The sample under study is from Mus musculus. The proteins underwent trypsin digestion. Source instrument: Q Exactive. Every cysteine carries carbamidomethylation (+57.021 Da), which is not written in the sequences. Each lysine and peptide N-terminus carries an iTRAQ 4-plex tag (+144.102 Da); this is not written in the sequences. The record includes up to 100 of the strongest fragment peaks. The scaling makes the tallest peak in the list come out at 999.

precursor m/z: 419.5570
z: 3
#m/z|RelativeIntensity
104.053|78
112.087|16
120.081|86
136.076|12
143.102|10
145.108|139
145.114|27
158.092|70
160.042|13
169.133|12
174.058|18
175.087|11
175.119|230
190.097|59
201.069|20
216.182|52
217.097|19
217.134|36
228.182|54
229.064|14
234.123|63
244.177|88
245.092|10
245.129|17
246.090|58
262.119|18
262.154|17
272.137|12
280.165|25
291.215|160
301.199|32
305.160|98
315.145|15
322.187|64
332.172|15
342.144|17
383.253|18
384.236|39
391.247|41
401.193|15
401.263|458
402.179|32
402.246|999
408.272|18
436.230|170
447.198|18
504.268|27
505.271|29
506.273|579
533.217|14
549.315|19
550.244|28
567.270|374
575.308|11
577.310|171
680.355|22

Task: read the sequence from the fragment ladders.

In neutral form, the 3+ precursor at m/z 419.5570 has a mass of 1255.649 Da.

y series from the C-terminal end, starting value H2O + H+ (19.018):
y1 175.119: +156.101 = R
y2 322.187: +147.068 = F
y3 436.230: +114.043 = N
y4 567.270: +131.040 = M
y5 680.355: +113.085 = L/I
From the end of the y ladder to the whole peptide (MH+): 576.30 = residues left unassigned

b ladder from the N-terminus, baseline proton = 1.007:
b1 244.177: +243.170 = V with the terminal +144.10
b2 391.247: +147.070 = F
b3 506.273: +115.026 = D
b4 577.310: +71.037 = A

The peptide VFDAIMNFR is the match, with a theoretical mass of 1255.651 Da. These steps cannot tell L from I.

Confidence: confident, 99%
Fragment assignments: 175.119 -> y1, 322.187 -> y2, 436.230 -> y3, 567.270 -> y4, 680.355 -> y5, 244.177 -> b1, 391.247 -> b2, 506.273 -> b3, 577.310 -> b4, 158.092 -> y1-NH3, 305.160 -> y2-NH3, 550.244 -> y4-NH3, 216.182 -> a1, 549.315 -> a4, 234.123 -> int. NF-CO, 246.090 -> int. MN, 262.119 -> int. NF, 104.053 -> imm. M, 112.087 -> imm. R-NH3, 120.081 -> imm. F, 145.108 -> tag ion